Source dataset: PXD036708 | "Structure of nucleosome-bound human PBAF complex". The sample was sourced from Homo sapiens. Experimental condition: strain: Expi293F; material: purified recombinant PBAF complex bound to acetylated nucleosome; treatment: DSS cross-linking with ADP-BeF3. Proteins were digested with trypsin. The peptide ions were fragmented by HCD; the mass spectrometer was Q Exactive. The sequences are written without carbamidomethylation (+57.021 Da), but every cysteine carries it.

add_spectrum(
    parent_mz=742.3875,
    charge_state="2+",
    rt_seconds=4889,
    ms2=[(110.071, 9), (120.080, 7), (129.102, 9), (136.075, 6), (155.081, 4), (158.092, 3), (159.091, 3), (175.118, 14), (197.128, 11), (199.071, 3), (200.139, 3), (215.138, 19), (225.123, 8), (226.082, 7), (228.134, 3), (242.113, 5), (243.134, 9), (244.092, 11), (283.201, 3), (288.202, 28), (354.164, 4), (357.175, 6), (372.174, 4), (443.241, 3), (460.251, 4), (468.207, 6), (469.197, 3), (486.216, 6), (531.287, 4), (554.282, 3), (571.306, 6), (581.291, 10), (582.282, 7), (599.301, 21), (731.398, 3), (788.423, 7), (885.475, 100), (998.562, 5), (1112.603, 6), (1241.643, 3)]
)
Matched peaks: 155.081 (internal PG), 158.092 (y1-NH3+), 175.118 (y1+), 200.139 (internal NL-CO), 215.138 (a2+), 225.123 (b2-H2O+), 226.082 (internal EN-H2O), 228.134 (internal NL), 242.113 (internal PGS), 243.134 (b2+), 244.092 (internal EN), 288.202 (y2+), 354.164 (b3-H2O+), 357.175 (internal LEN), 372.174 (b3+), 443.241 (y9++), 460.251 (y4+), 468.207 (b4-H2O+), 486.216 (b4+), 531.287 (y5+), 571.306 (a5+), 581.291 (b5-H2O+), 599.301 (b5+), 731.398 (y7+), 788.423 (y8+), 885.475 (y9+), 998.562 (y10+), 1112.603 (y11+), 1241.643 (y12+)
First choice: ELENLPGSLAGDLR 0.99
Mods: none
Formula: C63H106N18O23
Calculated mass: 1482.7678 Da
Precursor mass error: -5.0 ppm
Share of listed intensity explained: 83%
Bond coverage: 10 of 13
Residues whose order the peaks leave open: E1-L2, S8-L9, G11-D12